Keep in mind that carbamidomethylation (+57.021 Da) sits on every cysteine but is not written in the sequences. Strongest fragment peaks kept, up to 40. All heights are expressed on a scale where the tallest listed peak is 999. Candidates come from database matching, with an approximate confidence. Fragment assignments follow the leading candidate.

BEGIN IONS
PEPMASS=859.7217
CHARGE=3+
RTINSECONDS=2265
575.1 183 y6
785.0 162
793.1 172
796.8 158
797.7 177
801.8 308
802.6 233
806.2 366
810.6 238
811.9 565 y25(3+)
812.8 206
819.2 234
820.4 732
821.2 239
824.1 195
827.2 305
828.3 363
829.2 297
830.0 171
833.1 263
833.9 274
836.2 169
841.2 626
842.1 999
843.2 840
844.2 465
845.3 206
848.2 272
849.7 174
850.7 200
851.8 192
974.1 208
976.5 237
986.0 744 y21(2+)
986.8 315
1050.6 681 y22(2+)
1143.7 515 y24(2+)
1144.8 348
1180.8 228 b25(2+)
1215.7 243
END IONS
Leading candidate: SGFGEEGSGLSHGGSEQLGNDATNAAK (prob. 90%)
Chemical formula: C104H161N33O44
Theoretical neutral mass: 2576.1375 Da
Explained intensity: 22%
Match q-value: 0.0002
Precursor neutral mass: 2576.143 Da
Stretches of unproven order: S1-G2, G4-E5, G7-D21, A22-A25, A26-K27

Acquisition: Proteolytic enzyme: trypsin. The spectra were recorded with CID fragmentation. Low-resolution MS/MS; allow 0.5 m/z on fragment masses.